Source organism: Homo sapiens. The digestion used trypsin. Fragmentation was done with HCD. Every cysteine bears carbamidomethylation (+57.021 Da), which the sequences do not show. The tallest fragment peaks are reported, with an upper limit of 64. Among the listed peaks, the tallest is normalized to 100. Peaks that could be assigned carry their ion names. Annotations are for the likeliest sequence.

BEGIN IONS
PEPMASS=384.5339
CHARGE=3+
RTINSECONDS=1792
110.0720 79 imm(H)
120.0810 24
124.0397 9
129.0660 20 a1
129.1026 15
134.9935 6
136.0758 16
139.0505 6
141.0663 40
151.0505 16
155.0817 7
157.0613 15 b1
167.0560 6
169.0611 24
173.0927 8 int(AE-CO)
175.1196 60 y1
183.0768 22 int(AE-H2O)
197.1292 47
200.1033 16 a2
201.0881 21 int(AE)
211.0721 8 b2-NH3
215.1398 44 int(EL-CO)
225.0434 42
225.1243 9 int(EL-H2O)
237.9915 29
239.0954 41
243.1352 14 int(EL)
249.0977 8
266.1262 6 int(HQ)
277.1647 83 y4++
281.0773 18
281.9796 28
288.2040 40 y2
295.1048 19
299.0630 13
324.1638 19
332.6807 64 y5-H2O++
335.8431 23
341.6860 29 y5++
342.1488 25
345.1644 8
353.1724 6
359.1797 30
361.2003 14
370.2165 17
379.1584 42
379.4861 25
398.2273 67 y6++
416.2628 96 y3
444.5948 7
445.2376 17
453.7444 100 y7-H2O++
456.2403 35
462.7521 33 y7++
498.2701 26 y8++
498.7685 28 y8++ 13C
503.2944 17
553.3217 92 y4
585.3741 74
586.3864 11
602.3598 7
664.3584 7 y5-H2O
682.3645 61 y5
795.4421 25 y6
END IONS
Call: [+42.0106]-NAELEHQLR, probability 0.99
PTMs: acetylation on the N-terminus | Cleavages seen: 8 of 8 | Protein match: Homer protein homolog 3 (HOMER3, Q9NSC5) | Protein positions: 304-312 | Taxon: Homo sapiens | Observed mass: 1150.580 Da | Residues whose order the peaks leave open: none